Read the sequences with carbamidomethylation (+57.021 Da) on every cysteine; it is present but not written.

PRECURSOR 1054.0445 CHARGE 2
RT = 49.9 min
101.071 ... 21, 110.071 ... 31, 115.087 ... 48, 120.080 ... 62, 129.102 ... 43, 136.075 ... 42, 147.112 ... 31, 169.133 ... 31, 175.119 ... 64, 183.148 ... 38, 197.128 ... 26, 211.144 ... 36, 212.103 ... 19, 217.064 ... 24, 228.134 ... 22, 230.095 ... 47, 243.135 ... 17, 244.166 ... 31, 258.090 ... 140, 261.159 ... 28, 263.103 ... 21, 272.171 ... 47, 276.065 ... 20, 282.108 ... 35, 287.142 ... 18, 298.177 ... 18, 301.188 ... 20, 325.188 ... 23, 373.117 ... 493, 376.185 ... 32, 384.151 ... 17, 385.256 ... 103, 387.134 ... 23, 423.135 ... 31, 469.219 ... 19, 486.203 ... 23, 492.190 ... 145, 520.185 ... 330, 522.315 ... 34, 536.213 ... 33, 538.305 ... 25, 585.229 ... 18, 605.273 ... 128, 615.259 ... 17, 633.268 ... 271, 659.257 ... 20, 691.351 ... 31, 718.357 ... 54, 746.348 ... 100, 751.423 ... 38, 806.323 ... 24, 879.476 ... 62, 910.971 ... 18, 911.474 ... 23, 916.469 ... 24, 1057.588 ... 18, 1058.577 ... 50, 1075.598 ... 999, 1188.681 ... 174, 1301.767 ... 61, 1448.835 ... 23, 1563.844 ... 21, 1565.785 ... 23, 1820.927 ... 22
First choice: [+42.0106]-MIPCDFLIPVQTQHPIR
Confidence: near certain, 98%
Mods: acetylation on the N-terminus; Calculated mass: 2106.0754 Da; Precursor mass error: -0.5 ppm; Protein: Glucose-6-phosphate isomerase (GPI, P06744); Residues: 401-417; Species: Homo sapiens; Order taken from the database: M1-I2, P3-C4, P9-V10, T12-Q13, P15-I16
Fragment annotation:
175.119 y1
385.256 y3
522.315 y4
751.423 y6
879.476 y7
1075.598 y9
538.305 y9++
1188.681 y10
1301.767 y11
1448.835 y12
1563.844 y13
1820.927 y15
910.971 y15++
287.142 b2
659.257 b5
806.323 b6
1057.588 y9-H2O
1058.577 y9-NH3
169.133 int(PV-CO)
183.148 int(IP-CO)
197.128 int(PV)
211.144 int(IP)
228.134 int(VQ)
230.095 int(PC-CO)
258.090 int(PC)
261.159 int(FL)
263.103 int(DF)
276.065 int(CD)
325.188 int(PVQ)
373.117 int(PCD)
376.185 int(DFL)
423.135 int(CDF)
486.203 int(IPCD)
520.185 int(PCDF)
536.213 int(CDFL)
633.268 int(PCDFL)
691.351 int(PVQTQH)
746.348 int(PCDFLI)
101.071 Imm-Q
110.071 Imm-H
120.080 Imm-F
911.474 y15++ 13C

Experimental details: Derived from Homo sapiens. Conditions of this sample: run type: fraction series; material: post-mortem brain tissue; clinical group: dementia; fraction: ERLIC fraction 04. Digestion protease: trypsin. The data were collected using HCD fragmentation.